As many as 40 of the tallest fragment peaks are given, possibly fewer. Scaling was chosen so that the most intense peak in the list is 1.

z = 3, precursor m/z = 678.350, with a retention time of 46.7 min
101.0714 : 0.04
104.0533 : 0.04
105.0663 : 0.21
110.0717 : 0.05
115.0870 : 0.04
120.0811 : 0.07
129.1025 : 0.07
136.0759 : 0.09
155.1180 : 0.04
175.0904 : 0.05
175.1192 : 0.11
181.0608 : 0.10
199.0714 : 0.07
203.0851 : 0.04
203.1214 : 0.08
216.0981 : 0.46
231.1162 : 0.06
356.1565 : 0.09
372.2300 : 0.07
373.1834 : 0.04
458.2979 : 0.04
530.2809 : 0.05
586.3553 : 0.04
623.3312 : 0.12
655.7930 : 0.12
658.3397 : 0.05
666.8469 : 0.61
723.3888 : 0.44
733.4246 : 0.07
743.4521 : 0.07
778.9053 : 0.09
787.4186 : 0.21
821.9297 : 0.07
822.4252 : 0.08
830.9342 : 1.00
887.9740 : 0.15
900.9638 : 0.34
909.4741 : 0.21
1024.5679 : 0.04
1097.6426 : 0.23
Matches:
#1 SQR(+0.98)SQISSVNSDVEALRR (prob. 0.99)
Modifications: citrullination on R3
Theoretical neutral mass: 2032.0297 Da
Cleavages seen: 9 of 17
Protein: Myosin phosphatase Rho-interacting protein (MPRIP, Q6WCQ1)
Residues: 790-807
Taxon: Homo sapiens
Residues the ladder does not order: S1-Q2, S8-V9, N10-D12, V13-R17
Peak annotations:
- 830.9342: y(15)++
- 666.8469: y(12)++
- 216.0981: b(2)+
- 723.3888: y(13)++
- 900.9638: y(16)-NH3++
- 909.4741: y(16)++
- 787.4186: y(14)++
- 623.3312: y(11)++
- 175.1192: y(1)+
- 778.9053: y(14)-NH3++
- 356.1565: b(3)-NH3+
- 822.4252: y(15)-NH3++
- 372.2300: y(6)++
- 743.4521: y(6)+
- 821.9297: y(15)-H2O++
- 199.0714: b(2)-NH3+
- 658.3397: y(12)-NH3++
- 530.2809: y(9)++
- 101.0714: Q immonium
- 373.1834: b(3)+

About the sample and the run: The analysed material came from Homo sapiens. Conditions of this sample: material: kidney tissue; method: LC-MS/MS, Q Exactive HF. Cleavage enzyme: trypsin. Ion dissociation was performed by HCD.